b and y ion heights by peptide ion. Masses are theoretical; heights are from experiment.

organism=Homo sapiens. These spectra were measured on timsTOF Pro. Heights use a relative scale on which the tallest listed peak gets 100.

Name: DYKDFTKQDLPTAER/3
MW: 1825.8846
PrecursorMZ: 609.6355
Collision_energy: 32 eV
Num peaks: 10
375.199 100 y3
476.246 41 y4
571.262 70 b9^2
573.299 75 y5
579.809 80 y10^2
627.804 35 b10^2
686.383 52 y6
770.336 51 b6
801.410 60 y7
929.469 61 y8

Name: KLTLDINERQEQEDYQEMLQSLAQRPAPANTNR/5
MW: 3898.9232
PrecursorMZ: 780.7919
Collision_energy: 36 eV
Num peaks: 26
456.318 16 b4
562.800 51 y10^2
571.345 46 b5
575.290 10 y5
598.318 25 y11^2
606.341 42 b10^2
654.860 44 y12^2
670.862 25 b11^2
672.342 18 y6
684.429 38 b6
698.376 100 y13^2
734.891 30 b12^2
762.406 35 y14^2
798.472 5 b7
799.413 26 b13^2
818.948 50 y15^2
840.432 40 y8
856.926 56 b14^2
884.468 34 y16^2
938.458 30 b15^2
948.989 31 y17^2
1002.487 35 b16^2
1013.018 21 y18^2
1067.008 35 b17^2
1132.529 42 b18^2
1189.071 36 b19^2

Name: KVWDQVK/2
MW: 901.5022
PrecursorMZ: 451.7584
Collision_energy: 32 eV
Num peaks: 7
246.181 81 y2
374.240 86 y3
414.250 60 b3
489.267 40 y4
675.346 100 y5
756.404 46 b6
774.414 95 y6

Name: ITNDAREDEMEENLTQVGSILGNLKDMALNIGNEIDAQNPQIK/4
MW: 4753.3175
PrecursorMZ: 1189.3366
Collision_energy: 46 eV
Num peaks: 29
215.139 100 b2
485.308 99 y4
522.733 80 b9^2
578.304 68 y10^2
599.351 52 y5
635.325 53 y11^2
663.836 50 y12^2
727.410 89 y6
774.318 82 b13^2
777.400 44 y14^2
798.447 71 y7
830.860 50 b14^2
833.942 42 y15^2
881.383 66 b15^2
913.474 30 y8
992.494 74 y18^2
994.947 89 b17^2
1023.458 39 b18^2
1026.558 72 y9
1066.974 42 b19^2
1123.516 51 b20^2
1155.600 19 y10
1175.500 24 b10
1180.058 52 b21^2
1198.616 34 y22^2
1255.158 50 y23^2
1304.542 36 b11
1311.700 82 y24^2
1326.665 69 y12

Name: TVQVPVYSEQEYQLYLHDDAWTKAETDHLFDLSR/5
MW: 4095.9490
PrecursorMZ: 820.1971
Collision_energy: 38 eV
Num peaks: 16
329.182 100 b3
428.250 18 b4
552.278 91 y9^2
624.372 65 b6
637.330 41 y5
750.414 48 y6
787.435 56 b7
859.928 60 y14^2
887.473 72 y7
952.961 72 y16^2
1002.500 43 y8
1010.474 84 y17^2
1079.003 65 y18^2
1154.542 66 b19^2
1217.077 62 y20^2
1337.648 70 y22^2

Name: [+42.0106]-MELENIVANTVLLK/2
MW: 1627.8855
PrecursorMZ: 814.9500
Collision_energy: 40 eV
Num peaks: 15
303.101 41 b2
373.281 100 y3
416.185 73 b3
472.349 39 y4
545.228 90 b4
659.271 52 b5
687.440 13 y6
758.477 70 y7
772.355 52 b6
857.545 71 y8
871.423 31 b7
970.630 46 y9
1084.672 33 y10
1213.715 28 y11
1326.799 44 y12

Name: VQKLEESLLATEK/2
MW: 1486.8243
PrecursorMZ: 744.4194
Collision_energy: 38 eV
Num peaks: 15
276.155 78 y2
356.229 42 b3
377.203 100 y3
448.240 46 y4
561.324 65 y5
598.356 70 b5
674.408 63 y6
761.440 71 y7
890.483 48 y8
927.515 30 b8
1019.526 60 y9
1111.636 47 b10
1132.610 71 y10
1212.683 44 b11
1260.705 86 y11

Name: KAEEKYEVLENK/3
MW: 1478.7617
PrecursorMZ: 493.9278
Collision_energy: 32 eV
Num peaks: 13
261.156 83 y2
329.182 69 b3
375.195 94 b6^2
390.198 49 y3
489.251 89 b8^2
503.282 100 y4
545.793 77 b9^2
586.320 57 b5
602.351 15 y5
731.393 62 y6
749.383 53 b6
878.425 42 b7
894.457 56 y7

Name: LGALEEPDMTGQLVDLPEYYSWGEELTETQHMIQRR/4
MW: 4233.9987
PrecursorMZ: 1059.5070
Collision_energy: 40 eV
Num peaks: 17
484.277 97 b5
572.363 7 y4
613.319 42 b6
706.875 85 y11^2
864.428 67 y14^2
956.439 49 b9
957.468 29 y15^2
1000.984 50 y16^2
1057.487 21 b10
1082.516 55 y17^2
1114.509 7 b11
1228.569 100 y19^2
1242.567 15 b12
1277.095 61 y20^2
1355.651 23 b13
1391.151 47 y22^2
1569.746 45 b15

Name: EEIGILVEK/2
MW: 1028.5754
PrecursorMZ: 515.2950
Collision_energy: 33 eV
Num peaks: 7
276.155 67 y2
375.224 60 y3
429.198 55 b4
488.308 100 y4
601.392 38 y5
658.413 64 y6
771.497 47 y7

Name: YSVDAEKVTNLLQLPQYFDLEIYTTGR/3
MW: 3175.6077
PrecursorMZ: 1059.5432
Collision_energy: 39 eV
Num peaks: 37
333.188 26 y3
434.236 39 y4
536.235 33 b5
597.299 40 y5
610.812 32 b11^2
665.278 45 b6
667.354 7 b12^2
710.383 28 y6
731.383 100 b13^2
753.367 52 y12^2
787.925 59 b14^2
793.373 16 b7
801.894 63 y13^2
839.426 17 y7
858.436 45 y14^2
892.441 22 b8
900.481 20 b16^2
922.465 35 y15^2
952.510 34 y8
979.007 37 y16^2
982.012 40 b17^2
993.489 9 b9
1055.546 33 b18^2
1067.537 20 y9
1107.532 32 b10
1143.094 39 y19^2
1192.628 12 y20^2
1214.605 30 y10
1220.616 32 b11
1234.123 48 b21^2
1333.700 15 b12
1372.197 31 b23^2
1377.668 20 y11
1422.721 36 b24^2
1461.758 31 b13
1574.842 10 b14
1602.780 9 y13

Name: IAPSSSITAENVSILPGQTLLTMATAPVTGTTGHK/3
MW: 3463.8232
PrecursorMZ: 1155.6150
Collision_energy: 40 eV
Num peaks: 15
543.277 28 b6
656.361 45 b7
757.409 50 b8
799.932 89 y16^2
828.446 29 b9
968.516 67 y10
991.522 81 y20^2
1048.064 49 y21^2
1069.564 12 y11
1148.122 100 y23^2
1170.600 9 b12
1257.632 28 b13
1372.689 53 y14
1483.800 55 b15
1659.866 8 b34^2

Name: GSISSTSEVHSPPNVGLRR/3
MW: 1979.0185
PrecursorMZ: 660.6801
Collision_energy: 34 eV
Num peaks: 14
454.775 100 y8^2
501.326 53 y4
600.394 18 y5
616.355 51 y11^2
680.876 70 y12^2
724.392 52 y13^2
774.916 36 y14^2
811.490 44 y7
818.432 78 y15^2
861.948 51 y16^2
908.542 29 y8
918.490 56 y17^2
962.006 71 y18^2
995.574 58 y9

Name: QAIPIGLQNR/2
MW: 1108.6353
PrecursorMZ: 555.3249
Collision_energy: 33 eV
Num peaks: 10
200.103 62 b2
313.187 19 b3
417.220 25 y3
530.305 17 y4
580.345 45 b6
587.326 35 y5
700.410 46 y6
797.463 100 y7
910.547 28 y8
981.584 29 y9